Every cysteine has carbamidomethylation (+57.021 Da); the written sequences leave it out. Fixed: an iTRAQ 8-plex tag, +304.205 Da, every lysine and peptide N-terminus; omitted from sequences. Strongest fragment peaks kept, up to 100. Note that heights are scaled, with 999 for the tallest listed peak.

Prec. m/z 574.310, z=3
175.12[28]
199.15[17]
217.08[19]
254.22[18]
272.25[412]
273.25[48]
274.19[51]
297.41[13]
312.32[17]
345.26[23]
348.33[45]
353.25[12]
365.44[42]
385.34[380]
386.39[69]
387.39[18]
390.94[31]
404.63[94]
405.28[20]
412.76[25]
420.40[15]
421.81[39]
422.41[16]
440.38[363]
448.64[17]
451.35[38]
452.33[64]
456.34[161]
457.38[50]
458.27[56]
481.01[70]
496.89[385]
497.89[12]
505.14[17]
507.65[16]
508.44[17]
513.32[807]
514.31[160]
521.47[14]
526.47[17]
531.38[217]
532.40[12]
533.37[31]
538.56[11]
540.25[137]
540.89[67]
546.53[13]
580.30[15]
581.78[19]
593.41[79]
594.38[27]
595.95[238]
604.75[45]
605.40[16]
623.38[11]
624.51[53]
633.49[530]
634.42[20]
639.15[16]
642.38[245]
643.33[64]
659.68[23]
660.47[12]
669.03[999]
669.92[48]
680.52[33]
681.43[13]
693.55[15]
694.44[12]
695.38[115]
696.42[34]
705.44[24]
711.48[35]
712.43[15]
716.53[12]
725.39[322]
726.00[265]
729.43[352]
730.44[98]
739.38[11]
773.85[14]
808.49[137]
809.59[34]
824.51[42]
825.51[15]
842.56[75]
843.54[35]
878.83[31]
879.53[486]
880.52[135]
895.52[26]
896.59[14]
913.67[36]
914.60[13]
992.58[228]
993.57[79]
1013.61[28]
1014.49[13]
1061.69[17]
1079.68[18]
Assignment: M[+15.9949]QDLALSEGALPR (99%)
Modifications: oxidation on M1; Molecular formula: C66[13C]7H125N20[15N]O24S; Monoisotopic mass: 1719.9132 Da; Source protein: DnaJ heat shock protein family (Hsp40) member C13 (Dnajc13, A0A8I6AFJ7); Residues: 600-612; Observed mass: 1719.908 Da; Stretches of unproven order: Q2-D3
Identified fragments:
  175.12 y1
  272.25 y2
  385.34 y3
  456.34 y4
  513.32 y5
  642.38 y6
  729.43 y7
  365.44 y7 2+
  842.56 y8
  421.81 y8 2+
  913.67 y9
  452.33 b1
  695.38 b3
  808.49 b4
  879.53 b5
  440.38 b5 2+
  992.58 b6
  496.89 b6 2+
  540.25 b7 2+
  633.49 b9 2+
  669.03 b10 2+
  725.39 b11 2+
  824.51 y8-H2O
  895.52 y9-H2O
  531.38 b7-H2O 2+
  595.95 b8-H2O 2+
  386.39 y3 13C
  514.31 y5 13C
  643.33 y6 13C
  696.42 b3 13C
  730.44 y7 13C
  809.59 b4 13C
  825.51 y8-H2O 13C
  843.54 y8 13C
  880.52 b5 13C
  896.59 y9-H2O 13C
  914.60 y9 13C
  993.57 b6 13C

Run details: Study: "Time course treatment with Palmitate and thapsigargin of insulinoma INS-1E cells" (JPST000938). Sampled organism(s): Rattus rattus. Sample details: material: INS-1E insulinoma cells; strain: INS-1E. Protein digestion was performed with trypsin. Fragmentation by CID; spectra measured on LTQ Orbitrap Velos. Fragment tolerance: 0.5 m/z.